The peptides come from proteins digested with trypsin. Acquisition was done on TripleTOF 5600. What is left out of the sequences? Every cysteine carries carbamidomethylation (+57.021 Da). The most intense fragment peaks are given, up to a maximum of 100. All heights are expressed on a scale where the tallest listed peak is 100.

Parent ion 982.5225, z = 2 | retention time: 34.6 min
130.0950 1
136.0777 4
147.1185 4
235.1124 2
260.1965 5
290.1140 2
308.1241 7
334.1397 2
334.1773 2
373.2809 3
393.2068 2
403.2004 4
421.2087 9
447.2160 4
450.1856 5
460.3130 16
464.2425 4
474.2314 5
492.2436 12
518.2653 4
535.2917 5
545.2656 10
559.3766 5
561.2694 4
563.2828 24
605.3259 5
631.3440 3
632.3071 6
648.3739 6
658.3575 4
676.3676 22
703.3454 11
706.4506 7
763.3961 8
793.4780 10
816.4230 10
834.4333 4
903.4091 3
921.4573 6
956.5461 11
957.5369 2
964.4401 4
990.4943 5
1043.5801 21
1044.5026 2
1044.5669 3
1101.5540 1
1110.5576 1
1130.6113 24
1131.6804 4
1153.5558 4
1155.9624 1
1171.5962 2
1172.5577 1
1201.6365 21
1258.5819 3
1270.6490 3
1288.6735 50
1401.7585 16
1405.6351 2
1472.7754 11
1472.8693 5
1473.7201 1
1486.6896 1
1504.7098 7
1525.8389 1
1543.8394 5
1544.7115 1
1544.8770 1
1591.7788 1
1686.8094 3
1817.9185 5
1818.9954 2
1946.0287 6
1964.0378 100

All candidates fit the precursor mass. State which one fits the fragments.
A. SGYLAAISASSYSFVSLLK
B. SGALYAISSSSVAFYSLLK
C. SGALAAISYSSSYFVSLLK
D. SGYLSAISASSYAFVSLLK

Candidate A. b and y ions matched: 26 for A, 14 for B, 14 for C and 12 for D.

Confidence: 0.99
Explained peaks: 260.1965 = y2, 373.2809 = y3, 460.3130 = y4, 559.3766 = y5, 706.4506 = y6, 793.4780 = y7, 956.5461 = y8, 1043.5801 = y9, 1130.6113 = y10, 1201.6365 = y11, 1288.6735 = y12, 1401.7585 = y13, 1472.7754 = y14, 1543.8394 = y15, 308.1241 = b3, 421.2087 = b4, 492.2436 = b5, 563.2828 = b6, 676.3676 = b7, 763.3961 = b8, 834.4333 = b9, 921.4573 = b10, 1258.5819 = b13, 1504.7098 = b15, 1591.7788 = b16, 1817.9185 = b18, 1270.6490 = y12-H2O, 1525.8389 = y15-H2O, 290.1140 = b3-H2O, 403.2004 = b4-H2O, 474.2314 = b5-H2O, 545.2656 = b6-H2O, 658.3575 = b7-H2O, 816.4230 = b9-H2O, 990.4943 = b11-H2O, 1153.5558 = b12-H2O, 1686.8094 = b17-H2O, 648.3739 = a7, 1964.0378 = prec, 334.1773 = internal-GYL, 136.0777 = immonium Y